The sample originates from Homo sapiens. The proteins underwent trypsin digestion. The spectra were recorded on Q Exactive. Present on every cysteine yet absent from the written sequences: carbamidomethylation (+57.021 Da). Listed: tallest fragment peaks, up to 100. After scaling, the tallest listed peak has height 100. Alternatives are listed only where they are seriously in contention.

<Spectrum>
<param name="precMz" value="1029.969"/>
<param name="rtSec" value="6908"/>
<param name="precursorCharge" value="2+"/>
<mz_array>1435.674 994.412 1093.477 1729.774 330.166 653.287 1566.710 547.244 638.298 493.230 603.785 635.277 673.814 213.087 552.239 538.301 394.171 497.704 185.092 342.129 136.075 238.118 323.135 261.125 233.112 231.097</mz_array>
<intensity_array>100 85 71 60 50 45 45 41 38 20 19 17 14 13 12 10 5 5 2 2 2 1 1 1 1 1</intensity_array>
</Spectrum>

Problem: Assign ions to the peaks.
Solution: [(136.075, "imm. Y"), (185.092, "internal PD-CO"), (213.087, "internal PD"), (233.112, "y2"), (261.125, "internal YP"), (330.166, "y3"), (342.129, "internal PED"), (493.230, "y4"), (497.704, "b9²⁺"), (547.244, "b10²⁺"), (552.239, "b5"), (603.785, "b11²⁺"), (635.277, "b6-H2O"), (638.298, "b12-H2O²⁺"), (653.287, "b6"), (673.814, "b13-H2O²⁺"), (994.412, "b9"), (1093.477, "b10"), (1435.674, "b14"), (1566.710, "b15"), (1729.774, "b16")]

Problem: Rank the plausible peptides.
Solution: HGEEVTPEDVLSAAMYPDV (99%)

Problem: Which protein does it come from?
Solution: Pyruvate carboxylase, mitochondrial (PC, P11498), residues 998 to 1016.